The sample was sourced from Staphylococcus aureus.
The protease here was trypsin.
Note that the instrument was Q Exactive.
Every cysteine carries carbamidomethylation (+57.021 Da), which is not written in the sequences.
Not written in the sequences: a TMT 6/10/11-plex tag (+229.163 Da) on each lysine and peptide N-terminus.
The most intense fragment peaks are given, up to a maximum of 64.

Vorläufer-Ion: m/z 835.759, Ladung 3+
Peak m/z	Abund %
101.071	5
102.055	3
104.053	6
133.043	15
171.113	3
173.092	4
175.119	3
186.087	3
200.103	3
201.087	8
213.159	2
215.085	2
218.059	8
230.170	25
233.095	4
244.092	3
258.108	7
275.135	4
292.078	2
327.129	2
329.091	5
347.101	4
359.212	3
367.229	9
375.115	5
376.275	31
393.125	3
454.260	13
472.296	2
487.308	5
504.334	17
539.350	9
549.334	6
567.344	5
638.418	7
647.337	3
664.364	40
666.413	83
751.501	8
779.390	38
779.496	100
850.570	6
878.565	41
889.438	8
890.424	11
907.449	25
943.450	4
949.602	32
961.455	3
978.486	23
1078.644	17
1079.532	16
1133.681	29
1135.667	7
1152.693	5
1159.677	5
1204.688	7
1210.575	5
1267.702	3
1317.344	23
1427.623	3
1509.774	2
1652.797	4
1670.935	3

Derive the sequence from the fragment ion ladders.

The uncharged mass of the precursor at m/z 835.759 (3+) is 2504.255 Da.

y series read C-terminus first; origin at water plus a proton (19.018):
y1 376.275: +357.257 = K(+229.16)
y2 504.334: +128.059 = Q
y3 664.364: +160.030 = C(+57.02)
y4 779.390: +115.026 = D
y5 907.449: +128.059 = Q
y6 978.486: +71.037 = A
y7 1079.532: +101.046 = T
y8 1210.575: +131.043 = M
y10 1427.623: +217.048 = a gap that could be C(+57.02) + G
The last y ion falls 1077.64 short of MH+, which corresponds to a stretch of undetermined residues

The b ions, taken from the N-terminus, build up from a proton (1.007):
b1 367.229: +366.222 = H with the terminal +229.16
b2 454.260: +87.031 = S
b3 567.344: +113.084 = L/I
b4 666.413: +99.069 = V
b5 779.496: +113.083 = L/I
b6 878.565: +99.069 = V
b7 949.602: +71.037 = A
b8 1078.644: +129.042 = E
b9 1135.667: +57.023 = G

b 1135.667 plus y 1210.575 differs from the neutral mass plus two protons by 160.03 = C(+57.02)

HSIVLVAEGCMTAQDCQK is the matched peptide, and its calculated mass is 2504.259 Da. Note that the steps do not separate L from I.

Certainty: 99%
Assignments:
| m/z | ion |
|---|---|
| 779.50 | b5 |
| 666.41 | b4 |
| 878.57 | b6 |
| 664.36 | y3 |
| 779.39 | y4 |
| 949.60 | b7 |
| 376.28 | y1 |
| 230.17 | intact tag |
| 907.45 | y5 |
| 978.49 | y6 |
| 504.33 | y2 |
| 1078.64 | b8 |
| 1079.53 | y7 |
| 133.04 | immonium C(cam) |
| 454.26 | b2 |
| 890.42 | y5-NH3 |
| 367.23 | b1 |
| 539.35 | a3 |
| 201.09 | AE internal |
| 889.44 | y5-H2O |
| 218.06 | GC internal |
| 751.50 | a5 |
| 1135.67 | b9 |
| 258.11 | AEG internal |
| 638.42 | a4 |
| 850.57 | a6 |
| 104.05 | immonium M |
| 549.33 | b3-H2O |
| 1210.58 | y8 |
| 375.12 | CMT-H2O internal |
| 487.31 | y2-NH3 |
| 101.07 | immonium Q |
| 329.09 | EGC-H2O internal |
| 567.34 | b3 |
| 233.10 | MT internal |
| 173.09 | TA internal |
| 347.10 | EGC internal |
| 171.11 | VA internal |
| 1427.62 | y10 |
| 647.34 | y3-NH3 |
| 102.06 | immonium E |
| 200.10 | AQ internal |
| 244.09 | QD internal |
| 393.13 | CMT internal |
| 961.46 | y6-NH3 |
| 292.08 | CM internal |
| 1509.77 | b12-H2O |
| 213.16 | IV internal |
| 215.09 | MT-H2O internal |